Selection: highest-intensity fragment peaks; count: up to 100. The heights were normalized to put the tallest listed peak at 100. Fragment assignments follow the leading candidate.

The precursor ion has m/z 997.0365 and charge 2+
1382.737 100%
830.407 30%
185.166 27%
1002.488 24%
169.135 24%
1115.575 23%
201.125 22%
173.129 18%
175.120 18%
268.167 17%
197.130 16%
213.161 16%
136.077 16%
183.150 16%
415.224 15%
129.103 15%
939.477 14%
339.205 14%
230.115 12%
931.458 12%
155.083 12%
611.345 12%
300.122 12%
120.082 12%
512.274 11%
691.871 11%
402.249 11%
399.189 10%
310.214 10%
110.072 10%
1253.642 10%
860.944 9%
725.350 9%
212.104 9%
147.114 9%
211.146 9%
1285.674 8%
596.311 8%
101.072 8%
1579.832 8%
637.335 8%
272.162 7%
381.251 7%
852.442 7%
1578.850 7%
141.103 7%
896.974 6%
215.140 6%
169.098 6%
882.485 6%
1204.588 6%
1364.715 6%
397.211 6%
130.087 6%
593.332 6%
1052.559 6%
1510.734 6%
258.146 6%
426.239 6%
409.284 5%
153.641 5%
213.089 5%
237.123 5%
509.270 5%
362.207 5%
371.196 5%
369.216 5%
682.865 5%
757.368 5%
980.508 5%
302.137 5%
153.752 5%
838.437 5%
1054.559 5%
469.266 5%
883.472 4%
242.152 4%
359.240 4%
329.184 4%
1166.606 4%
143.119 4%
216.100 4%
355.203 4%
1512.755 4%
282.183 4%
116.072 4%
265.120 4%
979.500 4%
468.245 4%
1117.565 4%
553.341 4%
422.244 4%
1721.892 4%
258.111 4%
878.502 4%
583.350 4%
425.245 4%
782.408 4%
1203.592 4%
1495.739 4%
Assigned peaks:
| m/z | ion |
|---|---|
| 175.12 | y1 |
| 402.25 | y3 |
| 830.41 | y7 |
| 931.46 | y8 |
| 1002.49 | y9 |
| 1115.58 | y10 |
| 1285.67 | y12 |
| 1382.74 | y13 |
| 691.87 | y13(2+) |
| 1578.85 | y15 |
| 213.16 | b2 |
| 415.22 | b4 |
| 512.27 | b5 |
| 611.35 | b6 |
| 878.50 | b9 |
| 1364.72 | y13-H2O |
| 682.87 | y13-H2O(2+) |
| 838.44 | y16-H2O(2+) |
| 282.18 | b3-H2O |
| 397.21 | b4-H2O |
| 593.33 | b6-H2O |
| 185.17 | a2 |
| 583.35 | a6 |
| 268.17 | int PGI |
| 300.12 | int SDP |
| 302.14 | int VSD |
| 381.25 | int PGII |
| 399.19 | int VSDP |
| 553.34 | int PGIIAT |
Hits: {"LVSDPVPGIIATPSEDNLR": "99%"}
PTMs: none | Precursor mass error: +2.8 ppm | Bond coverage: 11 of 18 | Precursor neutral mass: 1992.058 Da

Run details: Material from Candida albicans was analysed. Conditions of this sample: material: isolated mitochondria; extract: FASP trypsin digest. Digestion enzyme: trypsin. Instrument used: LTQ Orbitrap Elite. Fragmentation used: HCD.